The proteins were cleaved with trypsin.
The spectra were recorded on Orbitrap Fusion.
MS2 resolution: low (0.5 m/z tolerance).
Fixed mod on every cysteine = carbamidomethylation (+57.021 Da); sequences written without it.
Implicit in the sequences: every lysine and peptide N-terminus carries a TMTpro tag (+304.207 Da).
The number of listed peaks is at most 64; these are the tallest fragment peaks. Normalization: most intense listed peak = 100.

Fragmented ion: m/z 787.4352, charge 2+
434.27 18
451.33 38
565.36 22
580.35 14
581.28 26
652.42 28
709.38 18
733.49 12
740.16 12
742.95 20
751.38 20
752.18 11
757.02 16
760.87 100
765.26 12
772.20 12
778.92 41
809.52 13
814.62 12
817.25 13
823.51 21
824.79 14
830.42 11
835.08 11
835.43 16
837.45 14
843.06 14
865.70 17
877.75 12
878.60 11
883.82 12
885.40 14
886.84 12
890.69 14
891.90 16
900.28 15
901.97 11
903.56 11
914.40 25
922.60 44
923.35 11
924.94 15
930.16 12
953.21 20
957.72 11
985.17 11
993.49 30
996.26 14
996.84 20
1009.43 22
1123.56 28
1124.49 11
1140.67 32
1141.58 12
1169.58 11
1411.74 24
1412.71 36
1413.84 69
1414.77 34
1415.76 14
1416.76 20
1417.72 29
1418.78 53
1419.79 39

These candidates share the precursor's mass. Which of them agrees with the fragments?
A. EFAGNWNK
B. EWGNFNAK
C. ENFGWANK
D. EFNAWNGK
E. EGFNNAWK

Final answer: A, EFAGNWNK.

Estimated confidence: 99%
Annotation:
434.27	b1
451.33	y1
565.36	y2
581.28	b2
652.42	b3
709.38	b4
733.49	y3-H2O
751.38	y3
752.18	y3 13C
778.92	precursor-H2O(2+)
823.51	b5
922.60	y5
993.49	y6
1009.43	b6
1123.56	b7
1124.49	b7 13C
1140.67	y7
1141.58	y7 13C